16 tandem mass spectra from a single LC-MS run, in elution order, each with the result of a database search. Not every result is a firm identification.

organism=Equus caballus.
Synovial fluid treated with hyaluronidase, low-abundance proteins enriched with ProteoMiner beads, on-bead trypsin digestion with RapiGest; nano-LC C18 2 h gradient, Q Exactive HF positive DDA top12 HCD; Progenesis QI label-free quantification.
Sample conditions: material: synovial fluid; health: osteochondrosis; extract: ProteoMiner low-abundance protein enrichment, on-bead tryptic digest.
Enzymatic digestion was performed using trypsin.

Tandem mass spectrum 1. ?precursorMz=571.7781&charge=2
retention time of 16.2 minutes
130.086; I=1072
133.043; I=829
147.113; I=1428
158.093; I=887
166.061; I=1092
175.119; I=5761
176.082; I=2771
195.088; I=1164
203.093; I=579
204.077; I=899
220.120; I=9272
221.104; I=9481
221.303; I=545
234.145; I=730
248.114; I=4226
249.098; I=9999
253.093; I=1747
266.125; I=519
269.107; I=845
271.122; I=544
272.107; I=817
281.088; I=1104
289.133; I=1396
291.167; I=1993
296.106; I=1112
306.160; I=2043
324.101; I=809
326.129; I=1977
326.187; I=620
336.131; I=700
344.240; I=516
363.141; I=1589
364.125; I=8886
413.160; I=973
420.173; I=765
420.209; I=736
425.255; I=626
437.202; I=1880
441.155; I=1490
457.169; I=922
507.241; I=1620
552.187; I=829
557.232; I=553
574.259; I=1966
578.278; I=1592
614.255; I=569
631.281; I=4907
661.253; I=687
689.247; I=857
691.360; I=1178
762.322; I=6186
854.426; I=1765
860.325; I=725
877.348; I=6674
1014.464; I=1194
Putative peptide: KC[Carbamidomethyl]YLASEGSK [90%]
Formula: C48H79N13O17S | Observed mass: 1141.542 Da
Annotation:
y_1-NH3: 130.086
imm C(cam): 133.043
y_1: 147.113
y_2: 234.145
b_2-H2O: 271.122
b_2-NH3: 272.107
b_2: 289.133
y_3: 291.167
y_4: 420.209
y_5: 507.241
y_6: 578.278
y_7: 691.360
y_8: 854.426
y_9: 1014.464
Probable co-eluting peptide: QHDMGHMMR, charge 2, m/z 571.74; its peaks: y_1 175.119, b_2 266.125, y_2 306.160, y_3 437.202, y_4 574.259, y_5 631.281, y_6 762.322, y_7 877.348

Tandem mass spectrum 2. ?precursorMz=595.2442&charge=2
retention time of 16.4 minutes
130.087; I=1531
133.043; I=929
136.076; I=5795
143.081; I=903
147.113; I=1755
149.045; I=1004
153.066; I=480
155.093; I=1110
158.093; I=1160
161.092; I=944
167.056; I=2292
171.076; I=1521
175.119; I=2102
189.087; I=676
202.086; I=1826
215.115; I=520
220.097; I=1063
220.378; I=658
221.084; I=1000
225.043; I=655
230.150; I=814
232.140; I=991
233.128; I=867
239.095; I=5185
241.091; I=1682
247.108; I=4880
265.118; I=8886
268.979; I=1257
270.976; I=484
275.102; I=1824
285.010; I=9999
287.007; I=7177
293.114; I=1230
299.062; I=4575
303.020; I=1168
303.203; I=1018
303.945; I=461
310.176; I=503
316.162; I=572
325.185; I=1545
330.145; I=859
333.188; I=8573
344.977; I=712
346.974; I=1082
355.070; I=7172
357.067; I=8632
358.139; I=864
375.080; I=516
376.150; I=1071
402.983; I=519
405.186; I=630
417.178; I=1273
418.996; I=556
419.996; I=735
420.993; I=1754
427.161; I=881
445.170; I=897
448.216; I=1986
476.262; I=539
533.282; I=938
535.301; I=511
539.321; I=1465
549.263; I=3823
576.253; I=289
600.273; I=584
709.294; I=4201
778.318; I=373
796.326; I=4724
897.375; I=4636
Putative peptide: EYTSC[Carbamidomethyl]TDTGR [99%]
Formula: C46H72N14O21S | Observed mass: 1188.474 Da
Annotation:
imm C(cam): 133.043
imm Y: 136.076
y_1-NH3: 158.093
y_1: 175.119
y_2-NH3: 215.115
y_2: 232.140
a_2: 265.118
b_2-H2O: 275.102
b_2: 293.114
y_3-NH3: 316.162
y_3: 333.188
b_3-H2O: 376.150
y_4: 448.216
y_5: 549.263
y_6: 709.294
y_7-H2O: 778.318
y_7: 796.326
y_8: 897.375

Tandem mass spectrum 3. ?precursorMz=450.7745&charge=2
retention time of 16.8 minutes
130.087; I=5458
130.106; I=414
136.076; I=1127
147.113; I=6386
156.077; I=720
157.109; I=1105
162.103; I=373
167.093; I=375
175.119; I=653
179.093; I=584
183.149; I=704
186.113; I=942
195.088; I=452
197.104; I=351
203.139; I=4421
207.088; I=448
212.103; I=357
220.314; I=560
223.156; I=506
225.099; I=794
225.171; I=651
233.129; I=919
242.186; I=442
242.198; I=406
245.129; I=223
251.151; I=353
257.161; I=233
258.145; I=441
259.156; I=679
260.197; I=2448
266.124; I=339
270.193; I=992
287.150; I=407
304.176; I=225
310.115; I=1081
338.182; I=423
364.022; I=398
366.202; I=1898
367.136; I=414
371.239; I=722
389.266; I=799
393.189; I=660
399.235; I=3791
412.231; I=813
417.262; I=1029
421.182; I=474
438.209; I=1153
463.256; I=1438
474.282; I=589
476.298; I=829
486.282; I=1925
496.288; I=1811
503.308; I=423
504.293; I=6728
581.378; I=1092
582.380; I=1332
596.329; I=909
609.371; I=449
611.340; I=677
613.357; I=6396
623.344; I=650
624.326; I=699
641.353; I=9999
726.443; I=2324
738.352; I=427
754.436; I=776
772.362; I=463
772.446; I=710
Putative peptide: RFISHIK [98%]
Formula: C42H69N13O9 | Observed mass: 899.534 Da
Annotation:
y_1-NH3: 130.087
y_1: 147.113
internal-SH-CO: 197.104
internal-SH-H2O: 207.088
internal-HI-CO: 223.156
internal-SH: 225.099
y_2-H2O: 242.186
internal-HI: 251.151
y_2: 260.197
b_2-NH3: 287.150
b_2: 304.176
internal-ISH: 338.182
a_3: 389.266
b_3: 417.262
a_4: 476.298
b_4-H2O: 486.282
b_4: 504.293
a_5: 613.357
b_5-H2O: 623.344
b_5-NH3: 624.326
b_5: 641.353
a_6: 726.443
b_6: 754.436
Probable co-eluting peptide: RIEPIPDNHQK, charge 3, m/z 449.58; its peaks: b_2 270.193, b_3 399.235, y_3 412.231, b_4 496.288, b_5 609.371, y_6 738.352

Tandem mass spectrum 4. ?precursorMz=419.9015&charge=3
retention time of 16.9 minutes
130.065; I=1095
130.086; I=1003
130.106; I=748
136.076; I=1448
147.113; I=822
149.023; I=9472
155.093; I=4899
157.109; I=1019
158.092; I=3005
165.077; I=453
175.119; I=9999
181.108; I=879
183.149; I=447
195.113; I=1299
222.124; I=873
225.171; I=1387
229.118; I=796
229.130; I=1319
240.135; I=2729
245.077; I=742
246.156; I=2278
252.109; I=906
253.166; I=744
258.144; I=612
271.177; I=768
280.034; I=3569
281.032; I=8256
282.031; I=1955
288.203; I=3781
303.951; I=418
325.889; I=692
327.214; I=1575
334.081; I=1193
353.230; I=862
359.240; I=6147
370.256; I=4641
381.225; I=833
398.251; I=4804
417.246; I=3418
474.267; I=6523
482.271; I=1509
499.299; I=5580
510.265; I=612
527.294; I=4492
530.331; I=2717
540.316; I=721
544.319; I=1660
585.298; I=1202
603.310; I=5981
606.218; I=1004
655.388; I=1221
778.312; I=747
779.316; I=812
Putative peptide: RLGAEKEDLAR [99%]
Formula: C52H92N18O18 | Observed mass: 1256.683 Da
Annotation:
y_1-H2O: 157.109
y_1-NH3: 158.092
y_1: 175.119
internal-DL: 229.118
y_2-NH3: 229.130
internal-EK-H2O: 240.135
internal-ED: 245.077
y_2: 246.156
b_2-NH3: 253.166
internal-EK: 258.144
b_3: 327.214
y_3: 359.240
a_4: 370.256
b_4-NH3: 381.225
b_4: 398.251
y_4: 474.267
a_5: 499.299
b_5-NH3: 510.265
b_5: 527.294
y_5-H2O: 585.298
y_5: 603.310
b_6: 655.388

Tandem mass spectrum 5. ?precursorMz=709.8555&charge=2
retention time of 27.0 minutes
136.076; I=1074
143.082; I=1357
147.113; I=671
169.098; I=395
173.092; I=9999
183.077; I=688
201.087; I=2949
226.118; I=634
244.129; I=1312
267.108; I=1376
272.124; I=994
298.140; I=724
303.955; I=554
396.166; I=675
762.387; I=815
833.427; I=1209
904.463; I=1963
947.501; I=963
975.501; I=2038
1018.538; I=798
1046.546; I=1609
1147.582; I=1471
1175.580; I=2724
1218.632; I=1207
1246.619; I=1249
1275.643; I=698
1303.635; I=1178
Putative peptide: GGPPRPAEAAAAEAGP [99%]
Formula: C60H95N19O21 | Observed mass: 1417.696 Da
Annotation:
internal-AA: 143.082
internal-PA: 169.098
y_2: 173.092
internal-AE-H2O: 183.077
internal-AE: 201.087
y_3-H2O: 226.118
y_3: 244.129
internal-AEA: 272.124
internal-PAE: 298.140
b_8: 762.387
b_9: 833.427
b_10: 904.463
a_11: 947.501
b_11: 975.501
a_12: 1018.538
b_12: 1046.546
a_13: 1147.582
b_13: 1175.580
b_14: 1246.619
a_15: 1275.643
b_15: 1303.635

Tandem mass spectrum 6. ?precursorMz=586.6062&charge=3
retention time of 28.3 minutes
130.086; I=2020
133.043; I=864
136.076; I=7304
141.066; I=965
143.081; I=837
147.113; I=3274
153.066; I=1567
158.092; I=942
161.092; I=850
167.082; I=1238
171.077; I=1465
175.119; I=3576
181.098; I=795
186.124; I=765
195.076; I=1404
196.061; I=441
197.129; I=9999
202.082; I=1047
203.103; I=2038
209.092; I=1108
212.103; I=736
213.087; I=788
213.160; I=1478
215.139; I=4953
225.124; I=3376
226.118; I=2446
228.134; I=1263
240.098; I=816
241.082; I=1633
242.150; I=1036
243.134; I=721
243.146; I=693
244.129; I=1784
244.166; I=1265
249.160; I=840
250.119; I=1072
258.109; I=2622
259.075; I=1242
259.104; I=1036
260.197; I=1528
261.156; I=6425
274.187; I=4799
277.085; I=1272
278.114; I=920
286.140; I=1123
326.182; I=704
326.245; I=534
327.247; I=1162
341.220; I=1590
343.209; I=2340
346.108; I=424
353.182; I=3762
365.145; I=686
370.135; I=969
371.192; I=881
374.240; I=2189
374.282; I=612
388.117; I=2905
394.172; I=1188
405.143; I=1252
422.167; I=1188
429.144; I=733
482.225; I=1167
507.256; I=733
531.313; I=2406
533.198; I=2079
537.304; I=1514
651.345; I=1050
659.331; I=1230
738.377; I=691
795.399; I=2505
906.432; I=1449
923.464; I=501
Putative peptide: ELQEM[Oxidation]STQGSNYINK [99%]
Formula: C72H116N20O29S | Observed mass: 1756.797 Da
Annotation:
y_1-NH3: 130.086
imm Y: 136.076
y_1: 147.113
a_2: 215.139
b_2-H2O: 225.124
b_2: 243.134
y_2-H2O: 243.146
y_2-NH3: 244.129
internal-GSN: 259.104
y_2: 261.156
b_3-H2O: 353.182
internal-SNY: 365.145
b_3: 371.192
y_3: 374.240
internal-QEM[Oxidation]: 405.143
internal-GSNY: 422.167
b_4-H2O: 482.225
y_4: 537.304
y_5: 651.345
y_6: 738.377
y_7: 795.399
y_8-NH3: 906.432
y_8: 923.464

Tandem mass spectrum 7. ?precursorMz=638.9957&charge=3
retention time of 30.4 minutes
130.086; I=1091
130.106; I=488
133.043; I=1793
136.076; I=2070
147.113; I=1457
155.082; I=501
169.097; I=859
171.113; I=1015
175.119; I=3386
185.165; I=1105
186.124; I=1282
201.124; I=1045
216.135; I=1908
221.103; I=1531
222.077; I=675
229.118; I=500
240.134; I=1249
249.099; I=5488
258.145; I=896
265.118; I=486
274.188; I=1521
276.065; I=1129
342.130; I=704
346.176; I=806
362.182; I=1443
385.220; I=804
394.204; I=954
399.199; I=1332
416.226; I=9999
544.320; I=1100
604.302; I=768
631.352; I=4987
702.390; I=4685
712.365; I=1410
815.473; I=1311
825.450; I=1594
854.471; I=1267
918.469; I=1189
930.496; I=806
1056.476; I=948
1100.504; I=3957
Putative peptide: TPVREELC[Carbamidomethyl]DLASKPGSR [99%]
Formula: C79H135N25O28S | Observed mass: 1913.965 Da
Annotation:
imm C(cam): 133.043
internal-PG: 155.082
a_2: 171.113
y_1: 175.119
internal-DL-CO: 201.124
internal-SK: 216.135
internal-DL: 229.118
internal-C[Carbamidomethyl]D: 276.065
internal-VRE: 385.220
y_4-NH3: 399.199
y_4: 416.226
y_5: 544.320
y_6: 631.352
y_7: 702.390
b_6: 712.365
y_8: 815.473
b_7: 825.450
y_9: 930.496
b_9: 1100.504

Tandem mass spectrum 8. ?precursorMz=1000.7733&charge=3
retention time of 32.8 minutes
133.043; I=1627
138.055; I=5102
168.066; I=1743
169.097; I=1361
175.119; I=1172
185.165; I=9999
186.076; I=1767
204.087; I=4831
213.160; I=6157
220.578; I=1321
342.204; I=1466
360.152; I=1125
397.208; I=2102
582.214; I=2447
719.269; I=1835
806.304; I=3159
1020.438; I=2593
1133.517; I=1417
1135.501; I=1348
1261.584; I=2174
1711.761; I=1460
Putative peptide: LVESSGC[Carbamidomethyl]PALDC[Carbamidomethyl]PESHQITLSHSC[Carbamidomethyl]C[Carbamidomethyl]R [90%]
Formula: C120H194N38O44S4 | Observed mass: 2999.298 Da
Annotation:
imm C(cam): 133.043
internal-PA: 169.097
y_1: 175.119
a_2: 185.165
b_2: 213.160
b_3: 342.204
internal-PALD: 397.208
y_4: 582.214
y_5: 719.269
y_6: 806.304
y_8: 1020.438
y_9: 1133.517
y_10: 1261.584
y_14: 1711.761

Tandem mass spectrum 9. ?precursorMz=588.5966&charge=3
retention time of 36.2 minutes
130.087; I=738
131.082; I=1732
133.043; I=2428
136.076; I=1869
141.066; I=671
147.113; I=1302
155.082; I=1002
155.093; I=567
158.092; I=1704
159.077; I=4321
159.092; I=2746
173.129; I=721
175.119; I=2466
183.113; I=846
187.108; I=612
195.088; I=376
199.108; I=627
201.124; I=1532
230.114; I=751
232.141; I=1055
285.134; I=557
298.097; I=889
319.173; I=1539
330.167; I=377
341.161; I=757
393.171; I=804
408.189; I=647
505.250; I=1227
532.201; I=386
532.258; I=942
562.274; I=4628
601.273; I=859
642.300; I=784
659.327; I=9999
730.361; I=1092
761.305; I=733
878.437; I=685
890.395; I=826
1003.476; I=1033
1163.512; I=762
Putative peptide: TGASFHC[Carbamidomethyl]LC[Carbamidomethyl]APGWSGR [99%]
Formula: C75H110N24O22S2 | Observed mass: 1762.768 Da
Annotation:
a_2: 131.082
imm C(cam): 133.043
b_2-H2O: 141.066
internal-PG: 155.082
y_1-NH3: 158.092
b_2: 159.077
imm W: 159.092
y_1: 175.119
b_3: 230.114
y_2: 232.141
internal-FH: 285.134
internal-HC[Carbamidomethyl]: 298.097
y_3: 319.173
y_6²⁺: 330.167
internal-PGW: 341.161
y_4: 505.250
internal-SFHC[Carbamidomethyl]: 532.201
y_5: 562.274
b_6: 601.273
y_6-NH3: 642.300
y_6: 659.327
y_7: 730.361
b_7: 761.305
y_8: 890.395
y_9: 1003.476
y_10: 1163.512

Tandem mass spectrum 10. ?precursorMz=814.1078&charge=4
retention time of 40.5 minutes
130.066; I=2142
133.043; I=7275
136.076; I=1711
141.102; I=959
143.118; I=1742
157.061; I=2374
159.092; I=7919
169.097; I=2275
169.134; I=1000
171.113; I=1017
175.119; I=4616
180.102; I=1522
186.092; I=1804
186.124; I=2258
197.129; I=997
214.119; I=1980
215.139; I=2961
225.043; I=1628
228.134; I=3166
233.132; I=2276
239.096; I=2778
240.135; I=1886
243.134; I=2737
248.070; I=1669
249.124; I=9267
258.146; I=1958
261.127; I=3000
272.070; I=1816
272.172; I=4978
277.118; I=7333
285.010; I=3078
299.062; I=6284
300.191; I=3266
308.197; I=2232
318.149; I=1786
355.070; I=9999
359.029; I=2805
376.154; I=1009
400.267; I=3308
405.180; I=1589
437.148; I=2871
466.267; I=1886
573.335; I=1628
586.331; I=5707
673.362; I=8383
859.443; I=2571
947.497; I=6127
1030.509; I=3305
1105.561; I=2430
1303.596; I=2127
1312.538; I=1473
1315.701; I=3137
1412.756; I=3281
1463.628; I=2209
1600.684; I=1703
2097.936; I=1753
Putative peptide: FEC[Carbamidomethyl]SSGLM[Oxidation]LDGPTEIHC[Carbamidomethyl]SADGNWSGEKPR [90%]
Formula: C135H205N39O49S3 | Observed mass: 3252.402 Da
Annotation:
imm C(cam): 133.043
imm W: 159.092
y_1: 175.119
internal-SGL-H2O: 240.135
a_2: 249.124
internal-SGL: 258.146
y_2: 272.172
b_2: 277.118
internal-GLM[Oxidation]: 318.149
internal-M[Oxidation]LD: 376.154
y_3: 400.267
internal-SGLM[Oxidation]: 405.180
b_3: 437.148
y_5: 586.331
y_6: 673.362
y_7: 859.443
y_9: 1030.509
y_12: 1303.596
y_13: 1463.628
y_14: 1600.684
y_19: 2097.936

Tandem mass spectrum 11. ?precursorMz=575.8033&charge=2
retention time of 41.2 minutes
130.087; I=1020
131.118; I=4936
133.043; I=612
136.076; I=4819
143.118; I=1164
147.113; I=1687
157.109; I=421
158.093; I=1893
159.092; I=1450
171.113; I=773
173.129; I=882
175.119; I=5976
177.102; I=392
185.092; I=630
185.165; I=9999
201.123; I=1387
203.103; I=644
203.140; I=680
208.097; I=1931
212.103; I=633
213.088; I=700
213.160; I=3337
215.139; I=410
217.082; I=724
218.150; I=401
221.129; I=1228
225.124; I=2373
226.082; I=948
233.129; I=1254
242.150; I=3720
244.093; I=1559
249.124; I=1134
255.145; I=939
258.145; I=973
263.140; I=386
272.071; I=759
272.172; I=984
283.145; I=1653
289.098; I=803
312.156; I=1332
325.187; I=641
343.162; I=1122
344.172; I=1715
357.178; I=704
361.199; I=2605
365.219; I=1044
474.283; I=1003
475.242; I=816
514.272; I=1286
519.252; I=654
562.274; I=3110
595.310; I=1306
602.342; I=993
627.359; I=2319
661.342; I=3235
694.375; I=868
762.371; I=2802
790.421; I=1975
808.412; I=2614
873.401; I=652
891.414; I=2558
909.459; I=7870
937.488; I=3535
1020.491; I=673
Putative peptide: LQTFVSNWR [99%]
Formula: C53H79N15O14 | Observed mass: 1149.592 Da
Annotation:
y_1-H2O: 157.109
y_1-NH3: 158.093
imm W: 159.092
y_1: 175.119
b_2-NH3: 225.124
b_2: 242.150
b_3-H2O: 325.187
y_2-NH3: 344.172
y_2: 361.199
y_3: 475.242
y_4: 562.274
y_5: 661.342
y_6: 808.412
y_7: 909.459
y_8-NH3: 1020.491
Probable co-eluting peptide: VIFYINQPR, charge 2, m/z 575.33; its peaks: b_2 213.160, y_2 272.172, y_4 514.272, y_5 627.359, y_6 790.421, y_7 937.488

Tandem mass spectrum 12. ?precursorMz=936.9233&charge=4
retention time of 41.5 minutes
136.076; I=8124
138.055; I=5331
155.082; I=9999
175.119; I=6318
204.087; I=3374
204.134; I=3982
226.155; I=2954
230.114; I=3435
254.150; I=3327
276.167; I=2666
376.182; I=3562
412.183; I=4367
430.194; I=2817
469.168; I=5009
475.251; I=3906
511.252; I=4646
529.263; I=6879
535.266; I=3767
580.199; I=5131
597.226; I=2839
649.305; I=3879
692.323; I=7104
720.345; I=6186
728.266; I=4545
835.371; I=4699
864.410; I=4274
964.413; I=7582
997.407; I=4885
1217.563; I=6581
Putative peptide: ADDKVYPGEQYTYVMHASQEQSPGVEDANC[Carbamidomethyl]VTR [90%]
Formula: C158H238N44O58S2 | Observed mass: 3743.664 Da
Annotation:
imm Y: 136.076
internal-PG: 155.082
y_1: 175.119
internal-PGV: 254.150
y_2: 276.167
b_4-H2O: 412.183
b_4: 430.194
b_5-H2O: 511.252
b_5: 529.263
y_4: 535.266
y_5: 649.305
b_6: 692.323
y_6: 720.345
y_7: 835.371
y_8: 964.413
y_11: 1217.563

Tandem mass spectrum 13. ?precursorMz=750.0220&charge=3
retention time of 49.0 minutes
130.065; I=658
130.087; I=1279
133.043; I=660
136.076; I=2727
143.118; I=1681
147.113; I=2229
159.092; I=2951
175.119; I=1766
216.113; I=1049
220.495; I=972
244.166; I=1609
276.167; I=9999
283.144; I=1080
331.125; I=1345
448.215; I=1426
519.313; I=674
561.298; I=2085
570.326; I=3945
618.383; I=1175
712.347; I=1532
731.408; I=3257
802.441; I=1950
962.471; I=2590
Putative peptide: TM[Oxidation]HNLVSENMLC[Carbamidomethyl]AGILGDTR [80%]; TMHNLVSENM[Oxidation]LC[Carbamidomethyl]AGILGDTR [10%]
Same sequence; the site is what is uncertain.
Observed mass: 2247.044 Da
Annotation (first sequence):
imm C(cam): 133.043
y_1: 175.119
y_2: 276.167
internal-SEN: 331.125
y_4: 448.215
y_5: 561.298
b_6: 712.347
y_7: 731.408
y_8: 802.441
y_9: 962.471

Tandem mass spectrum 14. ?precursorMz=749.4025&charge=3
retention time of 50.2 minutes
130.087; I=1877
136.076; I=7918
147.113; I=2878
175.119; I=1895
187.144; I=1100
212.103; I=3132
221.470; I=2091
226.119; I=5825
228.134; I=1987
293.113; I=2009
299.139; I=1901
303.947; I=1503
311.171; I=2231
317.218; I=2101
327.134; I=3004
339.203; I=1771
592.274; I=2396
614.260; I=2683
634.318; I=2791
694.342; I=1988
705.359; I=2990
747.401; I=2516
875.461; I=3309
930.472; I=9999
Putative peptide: KESAFALQVQTIPQIC[Carbamidomethyl]DGLK [90%]
Formula: C99H164N26O31S | Observed mass: 2245.186 Da
Annotation:
y_1-NH3: 130.087
y_1: 147.113
internal-PQ: 226.119
internal-QV: 228.134
y_3: 317.218
internal-IPQ: 339.203
y_5: 592.274
internal-PQIC[Carbamidomethyl]D: 614.260
b_6: 634.318
y_6: 705.359
b_7: 747.401
b_8: 875.461
y_8: 930.472

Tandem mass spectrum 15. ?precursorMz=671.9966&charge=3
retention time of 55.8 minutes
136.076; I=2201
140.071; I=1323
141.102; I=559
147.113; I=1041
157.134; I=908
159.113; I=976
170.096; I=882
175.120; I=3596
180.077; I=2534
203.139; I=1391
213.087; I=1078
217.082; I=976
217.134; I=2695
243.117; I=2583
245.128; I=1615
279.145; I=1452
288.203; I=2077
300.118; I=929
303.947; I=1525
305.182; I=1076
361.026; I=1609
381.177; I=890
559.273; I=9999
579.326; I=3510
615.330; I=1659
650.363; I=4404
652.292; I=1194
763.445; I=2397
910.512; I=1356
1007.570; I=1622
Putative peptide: ETSVDSATDTPFLAGTFVR [90%]
Formula: C88H136N22O32 | Observed mass: 2012.968 Da
Annotation:
y_1: 175.120
b_2-H2O: 213.087
b_3-H2O: 300.118
y_5: 579.326
y_6: 650.363
y_7: 763.445
y_8: 910.512
y_9: 1007.570

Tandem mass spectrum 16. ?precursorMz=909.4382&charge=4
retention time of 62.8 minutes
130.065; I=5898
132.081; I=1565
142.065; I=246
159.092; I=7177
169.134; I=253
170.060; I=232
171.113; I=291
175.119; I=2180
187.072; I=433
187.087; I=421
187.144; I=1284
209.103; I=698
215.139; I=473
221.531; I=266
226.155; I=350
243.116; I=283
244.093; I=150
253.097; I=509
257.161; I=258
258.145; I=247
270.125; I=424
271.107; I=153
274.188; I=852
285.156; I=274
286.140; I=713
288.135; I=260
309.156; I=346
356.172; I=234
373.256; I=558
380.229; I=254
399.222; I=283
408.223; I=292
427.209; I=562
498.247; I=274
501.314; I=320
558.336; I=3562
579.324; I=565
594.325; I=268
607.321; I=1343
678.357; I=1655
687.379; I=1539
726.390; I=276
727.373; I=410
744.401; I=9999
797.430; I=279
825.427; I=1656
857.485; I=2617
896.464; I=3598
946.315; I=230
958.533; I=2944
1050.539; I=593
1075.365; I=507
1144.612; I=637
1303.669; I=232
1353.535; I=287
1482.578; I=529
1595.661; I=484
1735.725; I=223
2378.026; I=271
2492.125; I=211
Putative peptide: DGLLAHAFAPGPGVGGDSHFDDDELWTLGEGQVVR [99%]
Formula: C161H236N44O53 | Observed mass: 3633.724 Da
Annotation:
imm W: 159.092
internal-GL: 171.113
y_1: 175.119
internal-GE: 187.072
internal-TL-CO: 187.144
internal-AH: 209.103
internal-TL: 215.139
internal-GEG: 244.093
y_2-NH3: 257.161
a_3: 258.145
internal-WT-H2O: 270.125
y_2: 274.188
internal-GQV: 285.156
b_3: 286.140
internal-WT: 288.135
internal-PGPG: 309.156
internal-HAF: 356.172
y_3: 373.256
b_4: 399.222
internal-PGPGV: 408.223
internal-AHAF: 427.209
y_4: 501.314
y_5: 558.336
a_6: 579.324
b_6: 607.321
b_7: 678.357
y_6: 687.379
y_7-H2O: 726.390
y_7-NH3: 727.373
y_7: 744.401
a_8: 797.430
b_8: 825.427
y_8: 857.485
b_9: 896.464
y_9: 958.533
b_11: 1050.539
y_10: 1144.612
b_14: 1303.669
b_24: 2378.026